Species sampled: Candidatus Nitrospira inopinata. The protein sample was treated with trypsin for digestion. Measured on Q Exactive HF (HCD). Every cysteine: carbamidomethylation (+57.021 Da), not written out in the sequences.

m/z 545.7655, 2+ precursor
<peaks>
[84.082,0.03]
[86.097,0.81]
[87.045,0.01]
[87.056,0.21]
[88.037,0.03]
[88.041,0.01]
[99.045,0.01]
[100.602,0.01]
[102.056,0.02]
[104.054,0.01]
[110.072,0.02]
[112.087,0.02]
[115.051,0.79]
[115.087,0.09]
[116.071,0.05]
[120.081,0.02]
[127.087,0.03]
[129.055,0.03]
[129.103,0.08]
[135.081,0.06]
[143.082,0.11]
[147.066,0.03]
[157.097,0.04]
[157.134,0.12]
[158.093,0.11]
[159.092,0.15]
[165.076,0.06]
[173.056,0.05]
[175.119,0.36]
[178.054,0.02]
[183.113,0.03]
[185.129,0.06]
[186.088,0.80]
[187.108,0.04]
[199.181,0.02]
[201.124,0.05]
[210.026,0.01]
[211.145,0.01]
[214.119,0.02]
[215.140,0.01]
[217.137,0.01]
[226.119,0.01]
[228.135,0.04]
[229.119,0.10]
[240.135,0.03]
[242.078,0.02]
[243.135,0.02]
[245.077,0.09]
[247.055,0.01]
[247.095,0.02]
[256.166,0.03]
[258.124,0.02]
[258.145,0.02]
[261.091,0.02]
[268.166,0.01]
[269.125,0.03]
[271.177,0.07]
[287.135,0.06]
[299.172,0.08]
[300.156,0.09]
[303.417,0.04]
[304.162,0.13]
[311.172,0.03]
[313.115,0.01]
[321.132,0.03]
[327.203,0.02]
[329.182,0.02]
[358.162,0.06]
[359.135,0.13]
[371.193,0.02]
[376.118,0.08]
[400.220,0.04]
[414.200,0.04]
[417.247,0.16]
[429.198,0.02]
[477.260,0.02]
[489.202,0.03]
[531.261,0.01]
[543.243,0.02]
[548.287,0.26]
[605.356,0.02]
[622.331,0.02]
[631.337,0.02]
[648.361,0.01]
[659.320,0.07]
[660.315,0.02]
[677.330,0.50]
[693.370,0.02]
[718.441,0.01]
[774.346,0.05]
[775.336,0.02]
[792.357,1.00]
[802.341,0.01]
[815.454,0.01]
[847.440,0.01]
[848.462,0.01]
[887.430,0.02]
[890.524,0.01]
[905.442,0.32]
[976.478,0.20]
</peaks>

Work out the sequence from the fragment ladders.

Converting the precursor at m/z 545.7655 (2+) to neutral mass gives 1089.516 Da.

For the y series, read from the C-terminus and start from water plus a proton (19.018):
y1 175.119: +156.101 = R
y2 304.162: +129.043 = E
y3 417.247: +113.085 = L/I
y4 548.287: +131.040 = M
y5 677.330: +129.043 = E
y6 792.357: +115.027 = D
y7 905.442: +113.085 = L/I
y8 976.478: +71.036 = A
Whole peptide (MH+) minus the last y ion: 114.05 = tentatively N, or G + G

The b ladder begins at 1.007 (a proton) and is read from the N-terminus:
b(n) 115.051: +114.044 = tentatively N, or G + G
b(n) 186.088: +71.037 = A
b(n) 299.172: +113.084 = L/I
b(n) 414.200: +115.028 = D
b(n) 543.243: +129.043 = E

Together the steps give [114.044]ALDEMLER, with each open stretch written as its mass. L = Leu or Ile.

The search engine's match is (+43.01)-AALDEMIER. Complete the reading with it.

The gap of 114.044 is (+43.01)-A, calculated 114.043.
Calculated mass 1089.512 Da; observed 1089.516 Da.

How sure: strong, 90%
Fragment assignments: L/I immonium at 86.097; a_1 at 87.056; D immonium at 88.041; E immonium at 102.056; M immonium at 104.054; R-17 immonium at 112.087; b_1 at 115.051; int(AL-28) at 157.134; a_2 at 158.093; y_1 at 175.119; int(AL) at 185.129; b_2 at 186.088; int(LD-28) at 201.124; int(IE-28) at 215.140; int(LD) at 229.119; int(IE) at 243.135; int(DE) at 245.077; int(EM) at 261.091; a_3 at 271.177; y_2-17 at 287.135; b_3 at 299.172; int(ALD) at 300.156; y_2 at 304.162; int(LDE) at 358.162; int(DEM) at 376.118; y_3-17 at 400.220; b_4 at 414.200; y_3 at 417.247; int(ALDE) at 429.198; int(LDEM) at 489.202; y_4-17 at 531.261; b_5 at 543.243; y_4 at 548.287; y_5-18 at 659.320; y_5 at 677.330; y_6-18 at 774.346; y_6-17 at 775.336; y_6 at 792.357; y_7-18 at 887.430; y_7 at 905.442; y_8 at 976.478